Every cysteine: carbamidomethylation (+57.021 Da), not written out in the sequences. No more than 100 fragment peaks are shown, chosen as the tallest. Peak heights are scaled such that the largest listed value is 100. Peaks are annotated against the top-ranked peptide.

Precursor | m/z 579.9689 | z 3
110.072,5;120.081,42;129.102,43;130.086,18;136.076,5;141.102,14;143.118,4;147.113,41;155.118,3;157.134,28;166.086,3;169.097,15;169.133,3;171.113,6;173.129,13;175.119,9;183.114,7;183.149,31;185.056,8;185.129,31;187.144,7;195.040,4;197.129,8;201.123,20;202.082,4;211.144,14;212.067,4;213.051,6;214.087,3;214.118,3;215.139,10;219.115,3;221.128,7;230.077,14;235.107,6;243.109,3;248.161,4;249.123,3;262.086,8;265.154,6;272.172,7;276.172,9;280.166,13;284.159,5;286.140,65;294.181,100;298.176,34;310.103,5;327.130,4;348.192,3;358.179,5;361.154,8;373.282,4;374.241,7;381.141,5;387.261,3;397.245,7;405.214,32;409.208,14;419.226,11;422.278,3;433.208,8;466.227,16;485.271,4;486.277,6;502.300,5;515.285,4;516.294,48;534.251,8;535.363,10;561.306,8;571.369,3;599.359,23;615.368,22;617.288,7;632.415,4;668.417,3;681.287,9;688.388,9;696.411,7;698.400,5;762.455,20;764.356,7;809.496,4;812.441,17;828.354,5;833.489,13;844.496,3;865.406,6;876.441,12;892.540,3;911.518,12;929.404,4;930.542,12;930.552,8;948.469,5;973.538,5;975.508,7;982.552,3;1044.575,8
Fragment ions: F immonium (120.081); y1-H2O (129.102); y1-NH3 (130.086); y1 (147.113); y2 (248.161); y4 (419.226); b4-CH4SO (422.278); b4 (486.277); y5 (534.251); b5-CH4SO (535.363); b5 (599.359); y6-CH4SO (617.288); b6-CH4SO (632.415); a6 (668.417); y6 (681.287); b6 (696.411); y7-CH4SO (764.356); b7 (809.496); y7 (828.354); y8-CH4SO (865.406); b8-H2O (892.540); y8 (929.404)
Putative peptide: KPIM(+15.99)LPITFM(+15.99)DGNTK
Confidence in the match: confident, 99%
Chemical formula: C77H128N18O23S2; Precursor error: +0.4 ppm; Measured neutral mass: 1736.885 Da; Order not fixed by the main ion series: K1-M4, G12-N13

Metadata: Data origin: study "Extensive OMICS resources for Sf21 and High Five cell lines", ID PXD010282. The study covers Spodoptera frugiperda and Trichoplusia ni. Digestion enzyme: trypsin. Where isotope peaks gave a fragment's charge, it was converted to its singly charged m/z.